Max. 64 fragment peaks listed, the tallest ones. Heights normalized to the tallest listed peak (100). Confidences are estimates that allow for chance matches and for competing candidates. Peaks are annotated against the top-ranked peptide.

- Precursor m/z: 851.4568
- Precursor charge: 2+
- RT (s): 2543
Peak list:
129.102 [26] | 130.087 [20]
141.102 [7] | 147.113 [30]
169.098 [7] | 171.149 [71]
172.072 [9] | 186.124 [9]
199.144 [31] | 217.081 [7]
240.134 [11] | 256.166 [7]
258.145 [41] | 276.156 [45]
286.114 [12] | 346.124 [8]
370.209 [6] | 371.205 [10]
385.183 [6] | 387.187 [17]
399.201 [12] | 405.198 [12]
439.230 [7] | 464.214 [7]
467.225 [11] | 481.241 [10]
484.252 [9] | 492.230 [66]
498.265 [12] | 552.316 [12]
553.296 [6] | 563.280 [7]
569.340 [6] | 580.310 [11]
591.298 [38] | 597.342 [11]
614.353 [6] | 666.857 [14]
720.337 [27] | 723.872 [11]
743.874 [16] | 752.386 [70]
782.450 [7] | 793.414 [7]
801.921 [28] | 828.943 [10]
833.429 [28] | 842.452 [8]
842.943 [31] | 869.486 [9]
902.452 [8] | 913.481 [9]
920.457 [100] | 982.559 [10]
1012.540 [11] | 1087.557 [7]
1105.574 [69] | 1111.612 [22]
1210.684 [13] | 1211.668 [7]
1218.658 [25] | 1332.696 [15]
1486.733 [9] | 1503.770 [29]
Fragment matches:
147.113 → y1 +K
276.156 → y2 +E
405.198 → y3 +E
492.230 → y4 +S
591.298 → y5 +V
720.337 → y6 +E
833.429 → y7 +L
920.457 → y8 +S
1105.574 → y9 +K[+57.0215]
553.296 → y9++
1218.658 → y10 +L
1332.696 → y11 +N
666.857 → y11++
723.872 → y12++ +N
1503.770 → y13 +G
752.386 → y13++
801.921 → y14++ +V
199.144 → b2 +VV
256.166 → b3 +G
370.209 → b4 +N
484.252 → b5 +N
597.342 → b6 +L
782.450 → b7 +K[+57.0215]
869.486 → b8 +S
982.559 → b9 +L
1111.612 → b10 +E
1210.684 → b11 +V
129.102 → y1-H2O
130.087 → y1-NH3
258.145 → y2-H2O
387.187 → y3-H2O
902.452 → y8-H2O
1087.557 → y9-H2O
1486.733 → y13-NH3
743.874 → y13-NH3++
793.414 → y14-NH3++
467.225 → b5-NH3
580.310 → b6-NH3
171.149 → a2
569.340 → a6
842.452 → precursor-H2O++
842.943 → precursor-NH3++
172.072 → GN internal
217.081 → SE internal
286.114 → GNN internal
346.124 → SEE internal
385.183 → VGNN internal
399.201 → GNNL internal
Best match: VVGNNLK[+57.0215]SLEVSEEK
Probability correct: 90%
Modified residues: carbamidomethylation on K7 | Elemental formula: C72H124N20O27 | Monoisotopic mass: 1700.8945 Da | Mass error: +2.7 ppm | Share of listed intensity explained: 88% | Bonds covered: 14 of 14 | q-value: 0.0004 | Measured neutral mass: 1700.899 Da

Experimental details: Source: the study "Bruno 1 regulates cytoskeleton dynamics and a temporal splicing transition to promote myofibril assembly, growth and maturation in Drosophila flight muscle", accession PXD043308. Sample origin: Drosophila melanogaster. The sample: material: flight muscle. Cleaved with trypsin. Instrument: Q Exactive HF; fragmentation: HCD.